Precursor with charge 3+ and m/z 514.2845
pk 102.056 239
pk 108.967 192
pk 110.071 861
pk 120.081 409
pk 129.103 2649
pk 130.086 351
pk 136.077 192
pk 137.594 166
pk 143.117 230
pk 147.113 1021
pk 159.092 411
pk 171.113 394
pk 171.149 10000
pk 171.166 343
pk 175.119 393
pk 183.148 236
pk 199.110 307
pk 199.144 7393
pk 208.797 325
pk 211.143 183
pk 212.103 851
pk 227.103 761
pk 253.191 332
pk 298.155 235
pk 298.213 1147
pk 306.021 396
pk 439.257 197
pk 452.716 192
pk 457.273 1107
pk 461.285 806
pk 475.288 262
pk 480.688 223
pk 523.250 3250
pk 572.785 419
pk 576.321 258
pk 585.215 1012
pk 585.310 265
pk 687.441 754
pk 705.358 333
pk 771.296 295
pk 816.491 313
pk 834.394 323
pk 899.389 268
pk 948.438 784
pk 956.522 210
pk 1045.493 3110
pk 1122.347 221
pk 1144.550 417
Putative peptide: VVVVVPNEEDWKK
Probability: 99%
Lower-ranked matches: none
Modifications: none; Elemental formula: C71H113N17O21; Theoretical neutral mass: 1539.8297 Da; Error: +1.3 ppm; Protein: Heterogeneous nuclear ribonucleoprotein U-like protein 2 (HNRNPUL2, Q1KMD3); Position in protein: 559-571
Peak assignments:
m/z 102.056: immonium E
m/z 129.103: y1-H2O
m/z 130.086: y1-NH3
m/z 147.113: y1
m/z 159.092: immonium W
m/z 171.149: a2
m/z 199.144: b2
m/z 212.103: internal PN
m/z 298.213: b3
m/z 461.285: y3
m/z 523.250: y8^2
m/z 572.785: y9^2
m/z 576.321: y4
m/z 585.215: internal PNEED
m/z 705.358: y5
m/z 771.296: internal PNEEDW
m/z 834.394: y6
m/z 948.438: y7
m/z 1045.493: y8
m/z 1144.550: y9

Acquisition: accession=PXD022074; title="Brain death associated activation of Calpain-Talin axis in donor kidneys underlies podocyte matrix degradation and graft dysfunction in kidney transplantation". organism=Homo sapiens. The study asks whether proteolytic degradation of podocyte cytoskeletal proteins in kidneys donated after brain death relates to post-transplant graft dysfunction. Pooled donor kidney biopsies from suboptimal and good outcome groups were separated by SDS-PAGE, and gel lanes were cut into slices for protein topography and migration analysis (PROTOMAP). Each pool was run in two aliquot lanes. The protease here was trypsin. Instrument used: Q Exactive HF.